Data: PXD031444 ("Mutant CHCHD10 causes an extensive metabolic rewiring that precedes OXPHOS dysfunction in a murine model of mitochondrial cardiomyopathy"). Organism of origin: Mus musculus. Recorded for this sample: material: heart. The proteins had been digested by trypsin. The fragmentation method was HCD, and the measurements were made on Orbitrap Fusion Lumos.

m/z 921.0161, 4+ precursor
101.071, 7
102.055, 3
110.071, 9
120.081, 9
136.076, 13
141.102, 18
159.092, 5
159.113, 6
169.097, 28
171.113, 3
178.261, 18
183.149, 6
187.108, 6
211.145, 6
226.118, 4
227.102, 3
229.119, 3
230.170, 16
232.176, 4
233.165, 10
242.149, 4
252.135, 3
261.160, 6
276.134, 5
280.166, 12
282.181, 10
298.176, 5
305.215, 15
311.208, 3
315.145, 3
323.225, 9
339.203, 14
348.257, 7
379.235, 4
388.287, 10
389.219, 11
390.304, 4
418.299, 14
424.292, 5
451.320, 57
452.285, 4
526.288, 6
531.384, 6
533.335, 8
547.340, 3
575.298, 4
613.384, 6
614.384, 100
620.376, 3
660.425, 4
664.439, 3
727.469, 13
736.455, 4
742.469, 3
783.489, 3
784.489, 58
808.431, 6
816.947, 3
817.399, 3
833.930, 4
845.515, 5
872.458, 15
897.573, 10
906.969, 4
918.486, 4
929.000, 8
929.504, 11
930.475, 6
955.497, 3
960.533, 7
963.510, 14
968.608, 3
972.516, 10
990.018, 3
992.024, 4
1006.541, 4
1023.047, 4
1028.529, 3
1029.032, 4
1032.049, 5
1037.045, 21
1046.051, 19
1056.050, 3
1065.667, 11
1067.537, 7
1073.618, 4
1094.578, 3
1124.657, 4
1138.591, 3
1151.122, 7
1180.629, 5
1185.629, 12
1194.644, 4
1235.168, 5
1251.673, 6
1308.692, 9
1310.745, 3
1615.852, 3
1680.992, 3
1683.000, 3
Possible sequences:
1. IFQWQNIHLAGGLHQLSFPLSVEPALGIYK(+304.21) (high)
Modifications: a TMTpro tag on K30
Chemical formula: C169[13C]7H267N41[15N]2O43
Calculated monoisotopic mass: 3680.0203 Da
Error: +4.1 ppm
Explained intensity: 75%
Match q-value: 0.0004
Observed mass: 3680.035 Da
Matched peaks: [(451.320, "y1"), (614.384, "y2"), (727.469, "y3"), (784.489, "y4"), (897.573, "y5"), (968.608, "y6"), (1065.667, "y7"), (533.335, "y7++"), (261.160, "b2"), (389.219, "b3"), (575.298, "b4"), (817.399, "b6"), (1067.537, "b8"), (1180.629, "b9"), (1251.673, "b10"), (1308.692, "b11"), (1615.852, "b14"), (808.431, "b14++"), (872.458, "b15++"), (929.000, "b16++"), (972.516, "b17++"), (1046.051, "b18++"), (1094.578, "b19++"), (1151.122, "b20++"), (1194.644, "b21++"), (963.510, "b17-H2O++"), (1037.045, "b18-H2O++"), (1185.629, "b21-H2O++"), (1235.168, "b22-H2O++"), (233.165, "a2"), (141.102, "int PA-CO"), (159.113, "int SV-CO"), (169.097, "int PA"), (171.113, "int GL"), (183.149, "int PL-CO"), (187.108, "int SV"), (211.145, "int PL"), (227.102, "int EP"), (229.119, "int VE"), (242.149, "int QL"), (276.134, "int FQ"), (280.166, "int PLS-H2O"), (282.181, "int PAL"), (298.176, "int PLS"), (315.145, "int QW"), (339.203, "int PALG"), (452.285, "int PALGI"), (526.288, "int PLSVE"), (101.071, "imm(Q)"), (102.055, "imm(E)"), (110.071, "imm(H)"), (120.081, "imm(F)"), (136.076, "imm(Y)"), (159.092, "imm(W)"), (305.215, "cleaved tag"), (929.504, "b16++ 13C")]